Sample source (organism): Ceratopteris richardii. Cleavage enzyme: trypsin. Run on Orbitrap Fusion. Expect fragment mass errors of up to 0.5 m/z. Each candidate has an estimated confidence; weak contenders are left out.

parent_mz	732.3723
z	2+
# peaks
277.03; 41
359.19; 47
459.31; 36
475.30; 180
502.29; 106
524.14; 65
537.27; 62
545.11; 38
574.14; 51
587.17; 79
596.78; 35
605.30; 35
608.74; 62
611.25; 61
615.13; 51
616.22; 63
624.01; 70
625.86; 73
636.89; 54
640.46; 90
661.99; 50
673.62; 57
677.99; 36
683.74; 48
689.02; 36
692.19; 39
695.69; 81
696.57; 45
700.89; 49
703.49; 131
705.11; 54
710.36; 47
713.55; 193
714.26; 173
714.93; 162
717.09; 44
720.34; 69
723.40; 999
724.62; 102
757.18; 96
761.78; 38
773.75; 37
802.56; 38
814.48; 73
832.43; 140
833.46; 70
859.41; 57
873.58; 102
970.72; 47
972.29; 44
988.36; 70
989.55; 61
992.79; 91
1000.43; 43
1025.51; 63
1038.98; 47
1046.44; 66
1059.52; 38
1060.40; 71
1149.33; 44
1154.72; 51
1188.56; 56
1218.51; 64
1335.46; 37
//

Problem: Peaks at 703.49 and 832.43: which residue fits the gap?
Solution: The residue matching the gap of 128.94 is glutamate (E), residue mass 129.04.

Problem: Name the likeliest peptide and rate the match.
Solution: {"QFQDLEEVSIQK": "99%"}

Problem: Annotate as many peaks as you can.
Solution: 475.30 (y4); 703.49 (y6); 832.43 (y7); 1188.56 (y10); 814.48 (y7-H2O); 502.29 (b4-NH3); 1059.52 (b9-NH3); 723.40 (prec-H2O++); 833.46 (y7 isotope)

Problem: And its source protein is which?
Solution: Uncharacterized protein (KP509_07G056200, A0A8T2UF46), residues 59 to 70.